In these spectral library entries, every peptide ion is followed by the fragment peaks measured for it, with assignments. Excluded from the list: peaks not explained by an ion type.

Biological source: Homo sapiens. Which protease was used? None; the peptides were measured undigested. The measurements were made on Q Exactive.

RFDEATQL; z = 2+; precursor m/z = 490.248
mass_to_charge:132.102 rel:190 ion:y1,
mass_to_charge:212.103 rel:37 ion:int TQ-H2O,
mass_to_charge:230.113 rel:53 ion:int TQ,
mass_to_charge:242.150 rel:189 ion:y2-H2O,
mass_to_charge:243.134 rel:401 ion:y2-NH3,
mass_to_charge:260.161 rel:40 ion:y2,
mass_to_charge:344.181 rel:35 ion:y3-NH3,
mass_to_charge:415.693 rel:47 ion:b7-H2O++,
mass_to_charge:416.187 rel:65 ion:b7-NH3++,
mass_to_charge:419.204 rel:277 ion:b3,
mass_to_charge:520.253 rel:56 ion:a4,
mass_to_charge:530.237 rel:24 ion:b4-H2O,
mass_to_charge:548.246 rel:689 ion:b4,
mass_to_charge:591.290 rel:146 ion:a5,
mass_to_charge:601.275 rel:26 ion:b5-H2O,
mass_to_charge:619.283 rel:995 ion:b5,
mass_to_charge:692.336 rel:276 ion:a6,
mass_to_charge:702.320 rel:1000 ion:b6-H2O,
mass_to_charge:720.332 rel:509 ion:b6,
mass_to_charge:820.396 rel:236 ion:a7,
mass_to_charge:830.384 rel:39 ion:b7-H2O,
mass_to_charge:831.370 rel:44 ion:b7-NH3,
mass_to_charge:848.389 rel:509 ion:b7
How sure: firm